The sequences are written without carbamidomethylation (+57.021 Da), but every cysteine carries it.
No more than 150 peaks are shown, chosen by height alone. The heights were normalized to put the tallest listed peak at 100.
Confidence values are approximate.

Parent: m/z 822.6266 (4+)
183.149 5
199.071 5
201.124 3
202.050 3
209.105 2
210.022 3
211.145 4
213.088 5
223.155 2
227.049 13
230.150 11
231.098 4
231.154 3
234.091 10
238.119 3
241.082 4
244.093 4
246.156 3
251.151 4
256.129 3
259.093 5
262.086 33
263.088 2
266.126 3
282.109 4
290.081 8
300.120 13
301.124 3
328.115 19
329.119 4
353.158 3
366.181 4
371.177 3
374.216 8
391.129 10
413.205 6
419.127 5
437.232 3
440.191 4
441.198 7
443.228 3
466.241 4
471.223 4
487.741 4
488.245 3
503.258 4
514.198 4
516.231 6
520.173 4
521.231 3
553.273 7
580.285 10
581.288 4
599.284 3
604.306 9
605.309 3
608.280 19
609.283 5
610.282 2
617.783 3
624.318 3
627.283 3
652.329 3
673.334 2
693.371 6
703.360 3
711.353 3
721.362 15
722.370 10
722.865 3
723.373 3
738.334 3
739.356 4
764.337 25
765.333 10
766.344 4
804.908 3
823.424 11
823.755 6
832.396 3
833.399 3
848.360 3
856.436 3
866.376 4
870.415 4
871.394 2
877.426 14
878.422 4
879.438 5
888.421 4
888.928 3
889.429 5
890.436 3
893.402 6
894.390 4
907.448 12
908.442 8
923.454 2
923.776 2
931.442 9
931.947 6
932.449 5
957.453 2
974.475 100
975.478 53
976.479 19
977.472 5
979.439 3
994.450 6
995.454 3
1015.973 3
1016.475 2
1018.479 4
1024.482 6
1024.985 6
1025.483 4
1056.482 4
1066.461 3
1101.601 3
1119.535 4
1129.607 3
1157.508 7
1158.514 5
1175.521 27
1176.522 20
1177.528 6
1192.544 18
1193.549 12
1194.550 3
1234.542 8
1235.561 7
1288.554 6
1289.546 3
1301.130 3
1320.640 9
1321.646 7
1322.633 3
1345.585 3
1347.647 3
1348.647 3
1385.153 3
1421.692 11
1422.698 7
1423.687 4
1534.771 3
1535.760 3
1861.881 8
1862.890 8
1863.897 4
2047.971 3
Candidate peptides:
1) TCEEPASSGAHIWPDDITKW(diox)PICTEQAR 0.90
Mods: dioxidation on W20
Formula: C140H211N39O49S2
Monoisotopic mass: 3286.4659 Da
Precursor error: +3.5 ppm
Explained intensity: 61%
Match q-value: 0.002
Taxon: Homo sapiens
Precursor neutral mass: 3286.477 Da
Annotation:
internal PI-CO 183.149
internal AH 209.105
internal PI 211.145
internal PD 213.088
internal HI-CO 223.155
internal TK 230.150
internal TE 231.098
internal TK isotope 231.154
a2+ 234.091
internal PAS-H2O 238.119
internal EE-H2O 241.082
y2+ 246.156
internal HI 251.151
internal PAS 256.129
internal EE 259.093
b2+ 262.086
b2+ isotope 263.088
internal GAH 266.126
internal CE 290.081
internal PDD 328.115
internal PDD isotope 329.119
internal SGAH 353.158
internal PIC 371.177
y3+ 374.216
b3+ 391.129
internal CEE 419.127
internal HIW 437.232
internal PDDI 441.198
internal PASSGA 471.223
y8++ 487.741
y8++ isotope 488.245
y4+ 503.258
internal WPDD 514.198
b4+ 520.173
y5+ 604.306
y5+ isotope 605.309
y11++ 711.353
y6+ 764.337
y7+ 877.426
y15++ 931.442
y15++ isotope 931.947
y15++ 2nd isotope 932.449
y8-NH3+ 957.453
y8+ 974.475
y8+ isotope 975.478
y8+ 2nd isotope 976.479
y16-NH3++ 1015.973
y16-NH3++ isotope 1016.475
y16++ 1024.482
y16++ isotope 1024.985
y16++ 2nd isotope 1025.483
b20++ 1157.508
y9-NH3+ 1175.521
y9-NH3+ isotope 1176.522
y9-NH3+ 2nd isotope 1177.528
y9+ 1192.544
y9+ isotope 1193.549
y9+ 2nd isotope 1194.550
y10+ 1320.640
y10+ isotope 1321.646
y11+ 1421.692
y11+ isotope 1422.698
y12+ 1534.771
y15+ 1861.881
y15+ isotope 1862.890
y15+ 2nd isotope 1863.897
y16+ 2047.971

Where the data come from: Biological source: Homo sapiens. Anti-HA immunoprecipitation from DDM RIPA lysates; on-bead urea denaturation, TCEP/chloroacetamide, LysC/trypsin digest, HLB desalting; nanoLC C18 50 cm, 60 min gradient, Q Exactive DDA top10 HCD. Experimental condition: material: cells (anti-HA immunoprecipitate); genotype: HA-iRhom2 wild type; treatment: KRAS G12V expression; medium: DMEM high glucose with 10% FBS; extract: anti-HA pull-down, on-bead tryptic digest. Proteolysis was carried out with trypsin. Instrument: Q Exactive, HCD.